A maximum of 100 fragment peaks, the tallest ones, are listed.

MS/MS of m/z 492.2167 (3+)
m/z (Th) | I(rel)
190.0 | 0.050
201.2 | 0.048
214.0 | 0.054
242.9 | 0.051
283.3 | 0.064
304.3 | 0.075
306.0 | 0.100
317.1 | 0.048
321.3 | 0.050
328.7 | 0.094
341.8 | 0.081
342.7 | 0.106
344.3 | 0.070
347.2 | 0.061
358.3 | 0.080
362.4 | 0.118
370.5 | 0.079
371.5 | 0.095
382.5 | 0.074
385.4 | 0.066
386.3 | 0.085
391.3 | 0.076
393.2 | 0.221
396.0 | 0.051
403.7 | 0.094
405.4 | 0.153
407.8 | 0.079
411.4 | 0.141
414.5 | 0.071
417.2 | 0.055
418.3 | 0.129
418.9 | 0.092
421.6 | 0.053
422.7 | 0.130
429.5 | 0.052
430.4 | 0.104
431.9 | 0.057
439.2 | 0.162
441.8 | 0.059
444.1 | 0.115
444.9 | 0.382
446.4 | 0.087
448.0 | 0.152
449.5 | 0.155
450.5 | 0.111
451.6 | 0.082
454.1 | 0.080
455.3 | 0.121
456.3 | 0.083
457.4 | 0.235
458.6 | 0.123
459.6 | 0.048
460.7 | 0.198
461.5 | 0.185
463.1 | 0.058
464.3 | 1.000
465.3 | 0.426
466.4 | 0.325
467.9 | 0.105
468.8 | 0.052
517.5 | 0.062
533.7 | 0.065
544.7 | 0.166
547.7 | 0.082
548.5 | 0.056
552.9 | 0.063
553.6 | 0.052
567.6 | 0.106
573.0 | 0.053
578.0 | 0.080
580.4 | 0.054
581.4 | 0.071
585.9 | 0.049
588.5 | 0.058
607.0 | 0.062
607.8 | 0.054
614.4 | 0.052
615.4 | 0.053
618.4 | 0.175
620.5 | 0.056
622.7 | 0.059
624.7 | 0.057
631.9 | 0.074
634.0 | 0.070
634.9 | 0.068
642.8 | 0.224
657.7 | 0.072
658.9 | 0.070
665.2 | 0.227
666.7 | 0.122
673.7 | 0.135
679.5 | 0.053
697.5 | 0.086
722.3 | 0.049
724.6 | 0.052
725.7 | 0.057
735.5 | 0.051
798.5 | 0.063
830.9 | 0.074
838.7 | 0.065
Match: (+42.01)-VYNKLVS(+79.97)MY(+79.97)R (prob. 0.70) or (+42.01)-VY(+79.97)NKLVSMY(+79.97)R (prob. 0.15)
Precursor neutral mass: 1473.628 Da
Identified fragments for the first candidate: [(418.3, "y2")]

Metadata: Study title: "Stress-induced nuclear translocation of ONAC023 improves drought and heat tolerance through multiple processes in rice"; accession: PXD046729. Species sampled: Oryza sativa. Recorded for this sample: strain: Zhonghua 11 (japonica); material: seedlings; extract: anti-FLAG immunoprecipitation, in-gel trypsin digest. Mass spectrometer: LTQ Orbitrap Velos. Fragments were measured at unit resolution, so match them within 0.5 m/z.